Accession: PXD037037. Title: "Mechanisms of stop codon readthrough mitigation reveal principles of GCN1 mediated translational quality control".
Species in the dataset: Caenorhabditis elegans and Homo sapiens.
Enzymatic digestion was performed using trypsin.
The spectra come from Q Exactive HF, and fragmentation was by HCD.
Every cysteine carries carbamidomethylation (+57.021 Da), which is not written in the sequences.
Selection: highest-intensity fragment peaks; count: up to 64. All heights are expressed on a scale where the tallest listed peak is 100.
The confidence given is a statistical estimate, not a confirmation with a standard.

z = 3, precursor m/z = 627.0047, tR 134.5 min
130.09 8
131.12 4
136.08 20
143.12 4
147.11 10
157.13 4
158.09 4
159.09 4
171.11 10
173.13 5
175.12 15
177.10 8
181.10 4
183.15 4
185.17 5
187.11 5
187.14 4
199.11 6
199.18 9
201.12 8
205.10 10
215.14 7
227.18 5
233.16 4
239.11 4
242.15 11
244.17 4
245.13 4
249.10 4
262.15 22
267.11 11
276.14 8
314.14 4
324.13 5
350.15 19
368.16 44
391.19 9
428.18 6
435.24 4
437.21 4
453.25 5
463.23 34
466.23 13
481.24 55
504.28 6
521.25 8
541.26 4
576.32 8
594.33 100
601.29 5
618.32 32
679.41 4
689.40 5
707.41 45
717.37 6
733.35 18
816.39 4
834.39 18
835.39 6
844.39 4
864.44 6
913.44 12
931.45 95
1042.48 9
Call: [+42.0106]-SHTILLLQPTDNIESR, very strong, 99%
Intensity explained: 82%
Bonds covered: 13 of 15
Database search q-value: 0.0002
From protein: Enhancer of rudimentary homolog (erh-1, Q22640)
Taxon: Caenorhabditis elegans
Observed mass: 1877.992 Da
Order not fixed by the main ion series: S1-H2, L7-Q8
Ions assigned:
m/z 175.12: y1
m/z 262.15: y2
m/z 391.19: y3
m/z 504.28: y4
m/z 618.32: y5
m/z 733.35: y6
m/z 834.39: y7
m/z 931.45: y8
m/z 466.23: y8^2+
m/z 267.11: b2
m/z 368.16: b3
m/z 481.24: b4
m/z 594.33: b5
m/z 707.41: b6
m/z 158.09: y1-NH3
m/z 245.13: y2-NH3
m/z 601.29: y5-NH3
m/z 816.39: y7-H2O
m/z 913.44: y8-H2O
m/z 1042.48: y9-NH3
m/z 521.25: y9-H2O^2+
m/z 249.10: b2-H2O
m/z 350.15: b3-H2O
m/z 463.23: b4-H2O
m/z 576.32: b5-H2O
m/z 689.40: b6-H2O
m/z 239.11: a2
m/z 453.25: a4
m/z 679.41: a6
m/z 171.11: internal PT-CO
m/z 181.10: internal PT-H2O
m/z 187.14: internal TI-CO
m/z 199.11: internal PT
m/z 199.18: internal IL-CO
m/z 215.14: internal TI
m/z 227.18: internal IL
m/z 242.15: internal LQ
m/z 314.14: internal PTD
m/z 428.18: internal PTDN
m/z 541.26: internal PTDNI